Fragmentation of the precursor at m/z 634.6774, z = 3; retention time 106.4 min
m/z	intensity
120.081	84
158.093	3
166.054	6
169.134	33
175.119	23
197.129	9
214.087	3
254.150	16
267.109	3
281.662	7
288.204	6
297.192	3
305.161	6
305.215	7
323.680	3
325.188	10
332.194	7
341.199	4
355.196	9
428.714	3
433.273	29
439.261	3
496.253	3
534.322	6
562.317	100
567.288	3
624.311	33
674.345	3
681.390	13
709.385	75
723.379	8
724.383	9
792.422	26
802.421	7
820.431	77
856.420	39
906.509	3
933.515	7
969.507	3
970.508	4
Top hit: [+304.2071]-QEFM[+15.9949]ILPVGASSFR
P(correct): 99%
Formula: C80[13C]7H137N19[15N]2O24S
Theoretical neutral mass: 1901.0042 Da
Precursor error: +3.3 ppm
Matched intensity: 89%
Bonds covered: 11 of 13
Observed mass: 1901.010 Da
Order not fixed by the main ion series: S11-F13
Explained peaks: imm F (120.081); y1-NH3 (158.093); int(PV-CO) (169.134); y1 (175.119); int(PV) (197.129); int(PVG) (254.150); y2-NH3 (305.161); intact tag (305.215); int(PVGA) (325.188); b1 (433.273); y4 (496.253); a2 (534.322); b2 (562.317); y5 (567.288); y6 (624.311); a3 (681.390); b3 (709.385); y7 (723.379); b4-CH4SO (792.422); y8-H2O (802.421); y8 (820.431); b4 (856.420); y9 (933.515); b5 (969.507)

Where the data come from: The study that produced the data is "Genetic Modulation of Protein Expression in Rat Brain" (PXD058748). Origin (species): Rattus norvegicus. Sample conditions: material: whole brain. Enzyme used for proteolysis: trypsin. Data were collected with HCD fragmentation on Orbitrap Fusion.